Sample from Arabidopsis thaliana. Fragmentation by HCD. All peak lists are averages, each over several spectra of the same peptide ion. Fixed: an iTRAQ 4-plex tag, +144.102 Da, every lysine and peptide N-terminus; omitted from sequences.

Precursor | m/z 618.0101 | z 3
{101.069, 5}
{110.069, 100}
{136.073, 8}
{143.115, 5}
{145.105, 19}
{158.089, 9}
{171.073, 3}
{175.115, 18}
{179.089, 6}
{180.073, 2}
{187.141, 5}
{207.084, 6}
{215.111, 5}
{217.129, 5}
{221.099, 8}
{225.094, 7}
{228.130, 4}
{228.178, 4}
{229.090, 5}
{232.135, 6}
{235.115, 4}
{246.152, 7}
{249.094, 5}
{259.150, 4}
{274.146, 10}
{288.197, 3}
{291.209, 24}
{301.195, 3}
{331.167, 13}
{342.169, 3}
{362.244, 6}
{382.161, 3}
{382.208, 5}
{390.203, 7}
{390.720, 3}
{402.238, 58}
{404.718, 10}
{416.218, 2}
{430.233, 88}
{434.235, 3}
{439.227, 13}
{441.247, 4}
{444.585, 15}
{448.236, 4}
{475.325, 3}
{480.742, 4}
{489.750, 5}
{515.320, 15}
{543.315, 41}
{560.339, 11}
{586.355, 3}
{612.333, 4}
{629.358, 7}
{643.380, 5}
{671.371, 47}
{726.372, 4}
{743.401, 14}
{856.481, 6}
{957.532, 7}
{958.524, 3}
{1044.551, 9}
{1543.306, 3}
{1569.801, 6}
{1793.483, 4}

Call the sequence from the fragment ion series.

The precursor m/z of 618.0101 at charge 3+ translates to a neutral mass of 1851.008 Da.

Beginning at water plus a proton (19.018), read the y ions from the C-terminus:
y1 175.115: +156.097 = R
y2 232.135: +57.020 = G
y4 402.238: +170.103 = a gap, perhaps A + V, or G + L/I
y5 515.320: +113.082 = L/I
y6 629.358: +114.038 = N
y7 743.401: +114.043 = N
y8 856.481: +113.080 = L/I
y9 957.532: +101.051 = T
y10 1044.551: +87.019 = S
MH+ exceeds the last y ion by 807.46, corresponding to a gap that this step does not resolve

b series, reading in from the N-terminus, initial value a proton (1.007):
b1 274.146: +273.139 = E with the terminal +144.10
b2 331.167: +57.021 = G
b3 430.233: +99.066 = V
b4 543.315: +113.082 = L/I
b5 671.371: +128.056 = Q

Joining the ladders at b 671.371 and y 1044.551: 137.10 = H

Result: EGVLQHSTLNNL[170.103 Da]GR, incomplete where a mass is shown. I and L are not distinguished.

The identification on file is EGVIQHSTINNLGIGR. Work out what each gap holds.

- GI: calculated 170.106, observed 170.103
Its calculated mass is 1851.008 Da, and the precursor gives 1851.008.

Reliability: 99%
Peak annotations: 101.069: Q immonium, 110.069: H immonium, 145.105: whole tag, 158.089: y1-NH3, 175.115: y1, 207.084: int(HS-H2O), 215.111: y2-NH3, 225.094: int(HS), 228.130: int(IN), 229.090: int(NN), 232.135: y2, 246.152: a1, 274.146: b1, 331.167: b2, 342.169: int(INN), 402.238: y4, 404.718: b6++, 430.233: b3, 439.227: b7-H2O++, 448.236: b7++, 489.750: b8-H2O++, 515.320: y5, 543.315: b4, 629.358: y6, 643.380: a5, 671.371: b5, 726.372: y7-NH3, 743.401: y7, 856.481: y8, 957.532: y9, 958.524: y9 13C, 1044.551: y10